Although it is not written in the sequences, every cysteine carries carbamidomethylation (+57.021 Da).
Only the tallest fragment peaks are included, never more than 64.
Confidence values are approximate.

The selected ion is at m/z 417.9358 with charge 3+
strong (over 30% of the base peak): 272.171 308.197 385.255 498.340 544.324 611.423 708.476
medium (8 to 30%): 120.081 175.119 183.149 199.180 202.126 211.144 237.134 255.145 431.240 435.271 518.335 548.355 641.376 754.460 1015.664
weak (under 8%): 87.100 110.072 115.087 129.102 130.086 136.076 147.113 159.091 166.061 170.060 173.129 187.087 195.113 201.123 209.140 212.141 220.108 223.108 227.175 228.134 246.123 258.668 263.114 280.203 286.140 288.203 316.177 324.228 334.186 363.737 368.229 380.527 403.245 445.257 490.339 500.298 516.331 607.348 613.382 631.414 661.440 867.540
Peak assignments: y1+ +R 175.119, y2+ +P 272.171, y3+ +L 385.255, y4+ +I 498.340, y5+ +L 611.423, y6+ +P 708.476, y9+ +PPL 1015.664, b2+ +VH 237.134, b3+ +P 334.186, b4+ +P 431.240, b5+ +L 544.324, b6+ +P 641.376, b7+ +L 754.460, b8+ +I 867.540, y2-NH3+ 255.145, y3-NH3+ 368.229, b3-H2O+ 316.177, a2+ 209.140, a4+ 403.245, a5+ 516.331, a6+ 613.382, int(PL-CO) 183.149, int(PP) 195.113, int(LI-CO) 199.180, int(PL) 211.144, int(LI) 227.175, int(PPL) 308.197, int(LPL) 324.228, int(HPPL) 445.257, int(PPLPL) 518.335, int(PPLPLI) 631.414, imm(H) 110.072
Best candidate: VHPPLPLILPR (confidence 0.99)
Modifications: none | Formula: C61H102N16O12 | Monoisotopic mass: 1250.7863 Da | Precursor neutral mass: 1250.786 Da | Order not shown by the fragments: V1-H2

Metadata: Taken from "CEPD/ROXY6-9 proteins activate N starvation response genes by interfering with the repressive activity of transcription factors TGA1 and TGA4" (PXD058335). The sample under study is from Arabidopsis thaliana. Recorded for this sample: strain: Col-0; material: root; treatment: biotin 150 µM, 1 h; extract: streptavidin pull-down of biotinylated proteins. The proteins were cleaved with trypsin. The peptides were measured on Q Exactive HF. Note that fragments of known charge are reported as if singly charged.